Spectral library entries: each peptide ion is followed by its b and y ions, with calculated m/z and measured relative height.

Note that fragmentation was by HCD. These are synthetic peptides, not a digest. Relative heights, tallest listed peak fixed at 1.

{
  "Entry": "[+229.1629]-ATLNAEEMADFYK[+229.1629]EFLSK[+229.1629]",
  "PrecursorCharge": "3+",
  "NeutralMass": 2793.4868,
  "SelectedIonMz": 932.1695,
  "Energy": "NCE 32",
  "mzs": [760.450, 1275.609, 376.276, 463.308, 972.003, 1036.524],
  "intensities": [1.000, 0.500, 0.250, 0.250, 0.250, 0.250],
  "ion": ["y8^2+", "b10", "y1", "y2", "b13^2+", "b14^2+"]
}

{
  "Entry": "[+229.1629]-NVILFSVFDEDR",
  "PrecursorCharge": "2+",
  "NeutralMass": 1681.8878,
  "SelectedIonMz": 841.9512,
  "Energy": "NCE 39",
  "mzs": [175.119, 344.213, 419.188, 556.366, 443.282, 669.450, 290.146, 1127.537, 903.550, 1240.621, 867.384, 1339.689, 816.518, 780.352],
  "intensities": [1.000, 0.760, 0.760, 0.710, 0.680, 0.470, 0.330, 0.220, 0.210, 0.200, 0.180, 0.170, 0.160, 0.120],
  "ion": ["y1", "b1", "y3", "b3", "b2", "b4", "y2", "y9", "b6", "y10", "y7", "y11", "b5", "y6"]
}

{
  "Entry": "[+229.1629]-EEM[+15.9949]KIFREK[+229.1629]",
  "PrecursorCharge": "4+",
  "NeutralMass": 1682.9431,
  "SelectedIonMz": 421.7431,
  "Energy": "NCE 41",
  "mzs": [461.290, 404.748, 488.255, 359.213, 376.276, 331.213, 525.337, 505.318, 635.291],
  "intensities": [1.000, 0.670, 0.570, 0.560, 0.360, 0.250, 0.190, 0.150, 0.010],
  "ion": ["y5^2+", "y4^2+", "b2", "b1", "y1", "y3^2+", "y6^2+", "y2", "b3"]
}

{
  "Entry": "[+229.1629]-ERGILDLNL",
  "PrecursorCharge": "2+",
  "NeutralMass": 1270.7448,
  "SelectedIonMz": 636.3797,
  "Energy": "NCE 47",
  "mzs": [457.269, 913.547, 359.213, 399.755, 343.213, 572.335, 685.419, 132.102, 515.314, 246.145, 798.503, 513.811, 570.832],
  "intensities": [1.000, 0.190, 0.090, 0.090, 0.070, 0.060, 0.060, 0.050, 0.050, 0.040, 0.040, 0.030, 0.020],
  "ion": ["b6^2+", "y8", "b1", "b5^2+", "b4^2+", "b3", "b4", "y1", "b2", "y2", "b5", "b7^2+", "b8^2+"]
}

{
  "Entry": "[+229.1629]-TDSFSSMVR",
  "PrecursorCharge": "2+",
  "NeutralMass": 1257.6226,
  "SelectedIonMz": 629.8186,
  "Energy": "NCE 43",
  "mzs": [175.119, 446.245, 813.392, 533.277, 854.409, 680.345, 767.377, 928.419, 331.218, 274.187, 492.260, 985.450, 726.360, 1084.518, 405.228, 290.150],
  "intensities": [1.000, 0.230, 0.220, 0.190, 0.160, 0.140, 0.120, 0.110, 0.070, 0.050, 0.050, 0.050, 0.040, 0.040, 0.030, 0.020],
  "ion": ["y1", "b2", "y7", "b3", "b6", "b4", "b5", "y8", "b1", "y2", "y4", "b7", "y6", "b8", "y3", "y5^2+"]
}

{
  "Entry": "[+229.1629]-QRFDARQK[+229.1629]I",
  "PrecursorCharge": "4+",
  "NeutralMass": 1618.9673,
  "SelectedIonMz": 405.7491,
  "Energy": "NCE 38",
  "mzs": [388.716, 422.782, 480.295, 120.081, 502.285, 257.669, 358.229, 489.360, 553.830, 132.102, 424.235, 335.193, 566.315, 617.418, 331.203],
  "intensities": [1.000, 0.900, 0.330, 0.240, 0.200, 0.180, 0.170, 0.170, 0.170, 0.120, 0.120, 0.110, 0.080, 0.070, 0.040],
  "ion": ["b4^2+", "y5^2+", "y6^2+", "immonium F", "b6^2+", "b2^2+", "b1", "y2", "y7^2+", "y1", "b5^2+", "b6^3+", "b7^2+", "y3", "b3^2+"]
}